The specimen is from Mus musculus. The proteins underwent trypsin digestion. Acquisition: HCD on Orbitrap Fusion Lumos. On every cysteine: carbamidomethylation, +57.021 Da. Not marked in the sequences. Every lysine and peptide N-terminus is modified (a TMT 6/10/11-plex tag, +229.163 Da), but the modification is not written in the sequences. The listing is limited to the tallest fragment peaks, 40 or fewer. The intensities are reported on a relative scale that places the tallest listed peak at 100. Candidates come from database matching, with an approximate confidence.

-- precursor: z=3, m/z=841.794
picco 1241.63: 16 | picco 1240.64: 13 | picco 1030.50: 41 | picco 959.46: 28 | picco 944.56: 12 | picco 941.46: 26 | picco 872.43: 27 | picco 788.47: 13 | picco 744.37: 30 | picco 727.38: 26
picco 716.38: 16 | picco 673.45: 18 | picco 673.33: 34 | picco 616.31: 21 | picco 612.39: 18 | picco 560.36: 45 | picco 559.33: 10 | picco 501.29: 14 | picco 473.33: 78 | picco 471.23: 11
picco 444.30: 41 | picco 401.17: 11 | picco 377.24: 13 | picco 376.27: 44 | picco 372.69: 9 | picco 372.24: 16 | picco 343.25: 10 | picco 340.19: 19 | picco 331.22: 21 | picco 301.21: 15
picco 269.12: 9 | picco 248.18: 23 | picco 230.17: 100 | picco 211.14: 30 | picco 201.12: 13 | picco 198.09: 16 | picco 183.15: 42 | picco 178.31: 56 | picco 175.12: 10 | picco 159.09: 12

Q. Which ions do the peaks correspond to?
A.
ion	m/z
y1	376.27
y2	473.33
y3	560.36
y4	673.45
y5	788.47
y7	944.56
b1	301.21
b2	372.24
b3	501.29
b4	616.31
b5	673.33
b6	744.37
b7	872.43
b8	959.46
b9	1030.50
b11	1240.64
a6	716.38
int(PL-CO)	183.15
int(IS)	201.12
int(PL)	211.14
int(PLE)	340.19
int(EGVD)	401.17
cleaved tag	230.17
b11 M+1	1241.63

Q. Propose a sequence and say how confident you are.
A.
- AAEN[+0.9840]GAQSAPLPLEGVDISPK (prob. 99%)

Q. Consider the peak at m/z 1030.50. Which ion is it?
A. The ion b9 accounts for m/z 1030.50: the first 9 residues (AAENGAQSA), charge 1+.

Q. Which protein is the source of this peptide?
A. Peptidyl-prolyl cis-trans isomerase FKBP4 (Fkbp4, P30416), residues 8 to 28.